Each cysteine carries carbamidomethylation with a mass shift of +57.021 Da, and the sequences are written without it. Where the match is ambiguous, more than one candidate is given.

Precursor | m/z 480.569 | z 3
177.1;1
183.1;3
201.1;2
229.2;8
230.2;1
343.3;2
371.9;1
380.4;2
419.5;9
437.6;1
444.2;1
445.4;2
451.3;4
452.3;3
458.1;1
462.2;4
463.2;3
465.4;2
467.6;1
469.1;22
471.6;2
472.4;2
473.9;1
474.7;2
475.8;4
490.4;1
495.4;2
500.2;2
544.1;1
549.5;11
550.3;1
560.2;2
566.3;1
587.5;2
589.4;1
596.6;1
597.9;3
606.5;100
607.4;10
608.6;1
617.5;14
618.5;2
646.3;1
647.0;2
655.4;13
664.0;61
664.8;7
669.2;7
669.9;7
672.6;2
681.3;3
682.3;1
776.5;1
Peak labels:
451.3	y3
681.3	y5
419.5	y6^2
475.8	y7^2
549.5	y8^2
606.5	y9^2
664.0	y10^2
229.2	b2
380.4	b6^2
201.1	a2
462.2	a4
682.3	y5 isotope
Assignment: LDNFLRDDFER
Estimated confidence: 99%
Runners-up: none
Chemical formula: C63H94N18O21
Calculated monoisotopic mass: 1438.6841 Da
Intensity explained: 61%
Bond coverage: 7 of 10
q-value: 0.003
Order not fixed by the main ion series: F9-R11

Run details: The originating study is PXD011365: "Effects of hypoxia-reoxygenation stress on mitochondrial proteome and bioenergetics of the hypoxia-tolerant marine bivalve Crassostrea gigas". Biological source: Magallana gigas. Sample details: material: gill mitochondria; extract: phosphoprotein-enriched mitochondrial proteins. The protease here was trypsin. Expect fragment mass errors of up to 0.5 m/z.